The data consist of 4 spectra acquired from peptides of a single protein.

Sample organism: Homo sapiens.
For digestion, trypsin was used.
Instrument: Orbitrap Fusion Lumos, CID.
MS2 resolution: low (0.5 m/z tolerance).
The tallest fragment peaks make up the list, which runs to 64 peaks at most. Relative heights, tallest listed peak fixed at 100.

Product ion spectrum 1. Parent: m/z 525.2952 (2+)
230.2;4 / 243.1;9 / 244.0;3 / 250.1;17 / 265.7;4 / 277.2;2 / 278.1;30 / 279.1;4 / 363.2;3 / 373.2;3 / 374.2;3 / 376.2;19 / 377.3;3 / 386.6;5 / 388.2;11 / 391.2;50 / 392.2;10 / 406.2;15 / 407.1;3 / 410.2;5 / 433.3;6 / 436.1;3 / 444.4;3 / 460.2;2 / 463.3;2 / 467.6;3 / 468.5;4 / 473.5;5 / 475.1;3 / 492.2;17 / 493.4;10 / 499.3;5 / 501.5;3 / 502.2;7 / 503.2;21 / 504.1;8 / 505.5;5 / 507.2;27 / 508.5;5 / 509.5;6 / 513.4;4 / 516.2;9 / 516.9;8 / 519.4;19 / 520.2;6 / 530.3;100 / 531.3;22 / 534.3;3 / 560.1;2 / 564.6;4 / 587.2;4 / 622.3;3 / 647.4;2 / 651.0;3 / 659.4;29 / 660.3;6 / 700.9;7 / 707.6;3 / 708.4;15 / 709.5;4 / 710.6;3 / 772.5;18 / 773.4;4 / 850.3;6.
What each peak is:
  376.2 y1+
  433.3 y2+
  530.3 y3+
  659.4 y4+
  772.5 y5+
  278.1 b2+
  391.2 b3+
  373.2 b3-H2O+
  374.2 b3-NH3+
  502.2 b4-H2O+
  503.2 b4-NH3+
  250.1 a2+
  363.2 a3+
  516.2 precursor-H2O++
  377.3 y1+ M+1
  392.2 b3+ M+1
  504.1 b4-NH3+ M+1
  531.3 y3+ M+1
  660.3 y4+ M+1
  773.4 y5+ M+1
Top hit: NYLEPGK[TMT6plex]
Conf.: 0.99

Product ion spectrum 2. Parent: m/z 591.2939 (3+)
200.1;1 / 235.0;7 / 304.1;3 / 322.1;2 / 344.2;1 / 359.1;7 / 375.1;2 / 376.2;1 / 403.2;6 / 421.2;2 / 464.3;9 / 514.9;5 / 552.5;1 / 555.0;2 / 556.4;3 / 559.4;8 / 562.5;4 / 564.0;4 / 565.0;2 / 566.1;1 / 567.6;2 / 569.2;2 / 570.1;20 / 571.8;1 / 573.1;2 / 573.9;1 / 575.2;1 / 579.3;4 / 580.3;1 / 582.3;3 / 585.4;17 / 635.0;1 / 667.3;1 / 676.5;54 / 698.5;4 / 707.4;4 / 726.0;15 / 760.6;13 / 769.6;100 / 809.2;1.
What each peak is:
  359.1 y3+
  464.3 y6++
  514.9 y7++
  676.5 y9++
  726.0 y10++
  769.6 y11++
  562.5 y12+++
  235.0 b2+
  322.1 b3+
  421.2 b4+
  707.4 b10++
  760.6 y11-H2O++
  403.2 b4-H2O+
  585.4 precursor-H2O+++
Top hit: SM[Oxidation]SVYC[Carbamidomethyl]TPNK[TMT6plex]PSR
Conf.: 0.99

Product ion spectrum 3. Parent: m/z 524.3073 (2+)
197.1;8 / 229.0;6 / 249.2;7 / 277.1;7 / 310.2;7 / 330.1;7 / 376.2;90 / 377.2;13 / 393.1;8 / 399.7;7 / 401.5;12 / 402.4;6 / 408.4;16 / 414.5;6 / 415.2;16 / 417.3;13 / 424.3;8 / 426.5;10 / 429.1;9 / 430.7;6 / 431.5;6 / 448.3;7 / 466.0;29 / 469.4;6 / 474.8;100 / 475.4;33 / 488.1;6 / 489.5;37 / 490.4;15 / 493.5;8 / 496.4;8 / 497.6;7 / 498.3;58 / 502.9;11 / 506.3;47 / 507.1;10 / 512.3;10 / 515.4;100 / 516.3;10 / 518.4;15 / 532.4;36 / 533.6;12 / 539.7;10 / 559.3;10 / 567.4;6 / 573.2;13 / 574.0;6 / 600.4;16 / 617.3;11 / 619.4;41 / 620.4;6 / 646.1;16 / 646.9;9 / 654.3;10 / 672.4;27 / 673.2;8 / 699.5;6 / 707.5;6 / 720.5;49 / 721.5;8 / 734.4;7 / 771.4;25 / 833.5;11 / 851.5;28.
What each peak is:
  376.2 y1+
  475.4 y2+
  532.4 y3+
  619.4 y4+
  720.5 y5+
  851.5 y6+
  426.5 y6++
  474.8 y7++
  197.1 b2+
  429.1 b4+
  573.2 b6+
  672.4 b7+
  833.5 y6-H2O+
  498.3 b5-H2O+
  654.3 b7-H2O+
  515.4 precursor-H2O++
  377.2 y1+ M+1
  620.4 y4+ M+1
  673.2 b7+ M+1
  721.5 y5+ M+1
Top hit: VPMTSGVK[TMT6plex]
Conf.: 0.99

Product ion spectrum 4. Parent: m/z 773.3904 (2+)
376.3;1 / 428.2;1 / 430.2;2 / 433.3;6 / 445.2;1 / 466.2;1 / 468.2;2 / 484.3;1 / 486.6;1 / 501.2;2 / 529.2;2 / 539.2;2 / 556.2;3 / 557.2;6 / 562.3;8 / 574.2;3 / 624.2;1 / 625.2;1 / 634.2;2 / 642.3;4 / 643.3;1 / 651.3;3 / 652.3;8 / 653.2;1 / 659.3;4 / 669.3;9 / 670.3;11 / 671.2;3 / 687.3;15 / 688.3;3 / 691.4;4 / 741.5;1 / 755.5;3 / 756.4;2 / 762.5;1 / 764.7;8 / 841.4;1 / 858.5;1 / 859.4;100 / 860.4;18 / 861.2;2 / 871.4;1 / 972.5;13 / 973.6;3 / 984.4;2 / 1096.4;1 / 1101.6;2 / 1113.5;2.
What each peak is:
  376.3 y1+
  433.3 y2+
  562.3 y3+
  691.4 y4+
  859.4 y6+
  972.5 y7+
  1101.6 y8+
  574.2 b5+
  687.3 b6+
  984.4 b9+
  1113.5 b10+
  556.2 b5-H2O+
  557.2 b5-NH3+
  669.3 b6-H2O+
  670.3 b6-NH3+
  659.3 a6+
  671.2 b6-NH3+ M+1
  688.3 b6+ M+1
  860.4 y6+ M+1
  973.6 y7+ M+1
Top hit: WGSNELPAEEGK[TMT6plex]
Conf.: 0.99

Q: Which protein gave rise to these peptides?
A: Sarcoplasmic/endoplasmic reticulum calcium ATPase 2 (ATP2A2, P16615).

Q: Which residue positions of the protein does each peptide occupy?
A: WGSNELPAEEGK (36-47), SMSVYCTPNKPSR (493-505), VPMTSGVK (534-541), NYLEPGK (989-995).

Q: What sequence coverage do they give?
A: Covered: 40 of 1042 residues = 4%.